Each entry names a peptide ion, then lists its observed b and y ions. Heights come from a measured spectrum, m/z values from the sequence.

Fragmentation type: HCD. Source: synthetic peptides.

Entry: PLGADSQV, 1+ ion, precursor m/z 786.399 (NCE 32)
```
- 211.144;33 <b2>
- 246.145;13 <y2>
- 268.166;54 <b3>
- 333.177;8 <y3>
- 339.203;52 <b4>
- 448.204;4 <y4>
- 454.230;100 <b5>
- 519.241;2 <y5>
- 541.262;23 <b6>
- 576.262;9 <y6>
- 669.320;30 <b7>
- 689.346;9 <y7>
```

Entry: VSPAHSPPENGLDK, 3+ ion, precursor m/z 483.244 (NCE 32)
```
- 147.113;24 <y1>
- 187.108;48 <b2>
- 262.140;20 <y2>
- 375.224;3 <y3>
- 386.695;2 <y7++>
- 432.245;11 <y4>
- 435.222;18 <y8++>
- 546.288;20 <y5>
- 547.267;36 <y10++>
- 582.786;7 <y11++>
- 631.312;45 <y12++>
- 674.828;25 <y13++>
- 675.331;23 <y6>
- 772.384;29 <y7>
- 773.394;7 <b8>
- 869.436;100 <y8>
- 956.468;37 <y9>
- 1093.527;4 <y10>
- 1164.564;2 <y11>
```

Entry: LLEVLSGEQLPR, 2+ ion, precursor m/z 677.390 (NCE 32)
```
- 175.119;4 <y1>
- 227.175;61 <b2>
- 272.172;24 <y2>
- 356.218;51 <b3>
- 385.256;6 <y3>
- 450.251;3 <y8++>
- 455.286;20 <b4>
- 513.314;12 <y4>
- 568.370;2 <b5>
- 642.357;7 <y5>
- 699.378;42 <y6>
- 786.410;100 <y7>
- 899.495;80 <y8>
- 998.563;35 <y9>
- 1127.605;41 <y10>
- 1240.690;3 <y11>
```

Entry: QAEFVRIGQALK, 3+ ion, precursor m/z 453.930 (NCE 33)
```
- 147.113;63 <y1>
- 200.103;3 <b2>
- 260.197;21 <y2>
- 331.234;13 <y3>
- 393.253;37 <y7++>
- 442.787;53 <y8++>
- 451.248;5 <b8++>
- 459.293;3 <y4>
- 515.277;5 <b9++>
- 516.314;100 <y5>
- 580.843;43 <y10++>
- 607.338;8 <b11++>
- 616.362;24 <y11++>
- 629.398;12 <y6>
- 785.499;6 <y7>
- 901.489;26 <b8>
- 1031.636;3 <y9>
```